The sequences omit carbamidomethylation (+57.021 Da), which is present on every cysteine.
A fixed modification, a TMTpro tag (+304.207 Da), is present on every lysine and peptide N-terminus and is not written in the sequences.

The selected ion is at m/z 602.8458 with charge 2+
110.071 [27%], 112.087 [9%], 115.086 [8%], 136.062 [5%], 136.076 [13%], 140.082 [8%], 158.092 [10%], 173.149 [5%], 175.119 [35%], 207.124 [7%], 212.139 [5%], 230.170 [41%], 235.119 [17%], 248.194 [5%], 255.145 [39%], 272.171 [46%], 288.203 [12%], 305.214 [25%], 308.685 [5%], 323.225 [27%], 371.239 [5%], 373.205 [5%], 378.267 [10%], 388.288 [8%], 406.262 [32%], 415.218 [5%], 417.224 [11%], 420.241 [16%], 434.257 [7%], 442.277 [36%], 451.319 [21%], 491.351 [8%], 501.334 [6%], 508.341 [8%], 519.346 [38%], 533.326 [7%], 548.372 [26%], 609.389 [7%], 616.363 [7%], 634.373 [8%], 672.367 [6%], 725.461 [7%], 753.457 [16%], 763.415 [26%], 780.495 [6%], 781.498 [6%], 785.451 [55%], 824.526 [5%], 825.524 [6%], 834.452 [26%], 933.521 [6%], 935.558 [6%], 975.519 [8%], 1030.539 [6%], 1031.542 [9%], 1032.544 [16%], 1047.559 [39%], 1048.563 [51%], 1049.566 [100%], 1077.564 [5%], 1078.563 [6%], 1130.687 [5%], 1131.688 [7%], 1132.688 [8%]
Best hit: DLTEAVPR [very high]
Mods: only the fixed ones | Chemical formula: C46[13C]7H90N12[15N]2O17 | Calculated mass: 1203.6784 Da | Error: -1.1 ppm | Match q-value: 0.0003 | Source protein: Myotubularin (MTM1, Q13496) | Protein's organism: Homo sapiens | Measured neutral mass: 1203.677 Da
Peak annotations: R-NH3 immonium 112.09; y1-NH3 158.09; y1 175.12; y2-NH3 255.15; y2 272.17; tag ion 305.21; y3 371.24; int(LTEA) 415.22; b1 420.24; y4 442.28; b2 533.33; b3-H2O 616.36; b3 634.37; y6 672.37; b4 763.42; y7 785.45; b5 834.45; b6 933.52

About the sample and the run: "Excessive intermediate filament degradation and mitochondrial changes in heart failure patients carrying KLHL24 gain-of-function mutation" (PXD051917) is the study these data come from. The sample comes from Homo sapiens. The protein sample was treated with trypsin for digestion. Mass spectrometer: Orbitrap Exploris 480. Fragmentation method: HCD.